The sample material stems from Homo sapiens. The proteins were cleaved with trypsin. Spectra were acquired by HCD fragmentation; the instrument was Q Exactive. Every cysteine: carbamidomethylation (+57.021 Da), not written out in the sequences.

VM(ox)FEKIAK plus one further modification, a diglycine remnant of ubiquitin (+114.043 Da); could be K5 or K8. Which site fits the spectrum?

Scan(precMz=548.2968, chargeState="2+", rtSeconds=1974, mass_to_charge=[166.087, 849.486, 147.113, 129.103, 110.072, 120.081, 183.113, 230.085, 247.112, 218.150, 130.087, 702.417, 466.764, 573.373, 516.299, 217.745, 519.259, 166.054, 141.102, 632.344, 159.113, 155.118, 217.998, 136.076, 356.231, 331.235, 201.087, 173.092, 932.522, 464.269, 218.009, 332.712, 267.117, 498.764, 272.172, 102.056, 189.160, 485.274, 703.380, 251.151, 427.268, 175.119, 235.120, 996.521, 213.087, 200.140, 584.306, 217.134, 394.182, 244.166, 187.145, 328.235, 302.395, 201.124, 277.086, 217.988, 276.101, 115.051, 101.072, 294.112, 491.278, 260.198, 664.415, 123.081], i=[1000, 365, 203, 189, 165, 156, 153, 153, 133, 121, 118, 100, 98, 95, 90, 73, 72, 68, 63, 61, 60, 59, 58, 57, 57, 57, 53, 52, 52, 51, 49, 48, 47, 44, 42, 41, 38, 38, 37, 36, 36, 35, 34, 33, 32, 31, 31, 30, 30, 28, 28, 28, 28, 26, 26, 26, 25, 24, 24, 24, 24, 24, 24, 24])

It is K5, and not K8, that fits y1 at 147.113, y2 at 218.150 and y3 at 331.235. The modification resides on K5; written in full, VM(ox)FEK(gg)IAK.

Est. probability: 0.99
Assigned peaks: 147.113 y1, 218.150 y2, 331.235 y3, 573.373 y4, 702.417 y5, 849.486 y6, 996.521 y7, 498.764 y7^2, 247.112 b2, 394.182 b3, 129.103 y1-H2O, 130.087 y1-NH3, 200.140 y2-H2O, 201.124 y2-NH3, 932.522 y7-CH4SO, 466.764 y7-CH4SO^2, 183.113 b2-CH4SO, 516.299 precursor-CH4SO^2, 427.268 internal-K(gg)IA, 485.274 internal-EK(gg)I, 519.259 internal-FEK(gg), 632.344 internal-FEK(gg)I, 102.056 immonium E, 120.081 immonium F